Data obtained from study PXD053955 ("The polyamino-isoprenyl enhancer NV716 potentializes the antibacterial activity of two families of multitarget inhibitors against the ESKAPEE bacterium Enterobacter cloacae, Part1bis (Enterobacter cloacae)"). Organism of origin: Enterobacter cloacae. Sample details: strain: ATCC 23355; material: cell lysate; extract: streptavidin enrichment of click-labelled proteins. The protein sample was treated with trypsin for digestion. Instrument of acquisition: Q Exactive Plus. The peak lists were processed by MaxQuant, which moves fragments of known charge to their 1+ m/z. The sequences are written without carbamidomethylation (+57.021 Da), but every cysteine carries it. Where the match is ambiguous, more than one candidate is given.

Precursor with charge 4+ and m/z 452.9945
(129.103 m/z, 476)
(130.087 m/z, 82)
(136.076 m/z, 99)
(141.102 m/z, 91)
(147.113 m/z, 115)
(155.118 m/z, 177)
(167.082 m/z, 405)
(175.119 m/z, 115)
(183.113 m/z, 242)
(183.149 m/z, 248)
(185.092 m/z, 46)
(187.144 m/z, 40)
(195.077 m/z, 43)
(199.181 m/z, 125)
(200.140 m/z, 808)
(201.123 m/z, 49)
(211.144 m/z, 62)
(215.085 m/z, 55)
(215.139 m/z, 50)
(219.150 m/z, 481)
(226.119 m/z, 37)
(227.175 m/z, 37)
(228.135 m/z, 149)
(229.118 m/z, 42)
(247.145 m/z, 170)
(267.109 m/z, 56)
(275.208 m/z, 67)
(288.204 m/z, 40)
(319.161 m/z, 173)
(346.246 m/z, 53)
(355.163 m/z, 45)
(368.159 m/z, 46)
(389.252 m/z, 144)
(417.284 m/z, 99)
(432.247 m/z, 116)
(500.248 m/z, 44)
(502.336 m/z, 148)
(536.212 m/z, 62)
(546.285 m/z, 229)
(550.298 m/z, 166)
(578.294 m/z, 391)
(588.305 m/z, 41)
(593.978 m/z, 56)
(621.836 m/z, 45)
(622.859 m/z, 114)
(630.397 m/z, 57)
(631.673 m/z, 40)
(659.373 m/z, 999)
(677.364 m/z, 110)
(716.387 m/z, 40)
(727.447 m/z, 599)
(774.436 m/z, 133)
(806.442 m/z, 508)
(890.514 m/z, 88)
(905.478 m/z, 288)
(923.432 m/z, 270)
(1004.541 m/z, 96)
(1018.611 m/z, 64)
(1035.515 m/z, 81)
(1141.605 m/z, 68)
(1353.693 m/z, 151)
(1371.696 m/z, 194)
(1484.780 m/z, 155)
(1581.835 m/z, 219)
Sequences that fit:
  NLPIETHVMDLEAAKK [99%]
Modifications: none
Chemical formula: C79H133N21O25S
Precursor error: -0.7 ppm
Matched intensity: 36%
Source protein: Alanine--tRNA ligase (alaS, A0A7H8UDQ4)
Location: 623-638
Species: Enterobacter cloacae
Ion assignments:
(129.103 m/z, 476) "y1-H2O"
(130.087 m/z, 82) "y1-NH3"
(136.076 m/z, 99) "?"
(141.102 m/z, 91) "?"
(147.113 m/z, 115) "y1"
(155.118 m/z, 177) "?"
(167.082 m/z, 405) "?"
(175.119 m/z, 115) "?"
(183.113 m/z, 242) "?"
(183.149 m/z, 248) "?"
(185.092 m/z, 46) "?"
(187.144 m/z, 40) "?"
(195.077 m/z, 43) "?"
(199.181 m/z, 125) "?"
(200.140 m/z, 808) "a2"
(201.123 m/z, 49) "?"
(211.144 m/z, 62) "?"
(215.085 m/z, 55) "?"
(215.139 m/z, 50) "?"
(219.150 m/z, 481) "?"
(226.119 m/z, 37) "?"
(227.175 m/z, 37) "?"
(228.135 m/z, 149) "b2"
(229.118 m/z, 42) "?"
(247.145 m/z, 170) "?"
(267.109 m/z, 56) "?"
(275.208 m/z, 67) "y2"
(288.204 m/z, 40) "?"
(319.161 m/z, 173) "?"
(346.246 m/z, 53) "y3"
(355.163 m/z, 45) "?"
(368.159 m/z, 46) "internal-ETH"
(389.252 m/z, 144) "?"
(417.284 m/z, 99) "y4"
(432.247 m/z, 116) "?"
(500.248 m/z, 44) "?"
(502.336 m/z, 148) "?"
(536.212 m/z, 62) "?"
(546.285 m/z, 229) "?"
(550.298 m/z, 166) "?"
(578.294 m/z, 391) "internal-PIETH"
(588.305 m/z, 41) "?"
(593.978 m/z, 56) "?"
(621.836 m/z, 45) "y11²⁺"
(622.859 m/z, 114) "?"
(630.397 m/z, 57) "?"
(631.673 m/z, 40) "?"
(659.373 m/z, 999) "?"
(677.364 m/z, 110) "internal-PIETHV"
(716.387 m/z, 40) "?"
(727.447 m/z, 599) "?"
(774.436 m/z, 133) "y7"
(806.442 m/z, 508) "?"
(890.514 m/z, 88) "?"
(905.478 m/z, 288) "y8"
(923.432 m/z, 270) "?"
(1004.541 m/z, 96) "y9"
(1018.611 m/z, 64) "?"
(1035.515 m/z, 81) "?"
(1141.605 m/z, 68) "y10"
(1353.693 m/z, 151) "y12-H2O"
(1371.696 m/z, 194) "y12"
(1484.780 m/z, 155) "y13"
(1581.835 m/z, 219) "y14"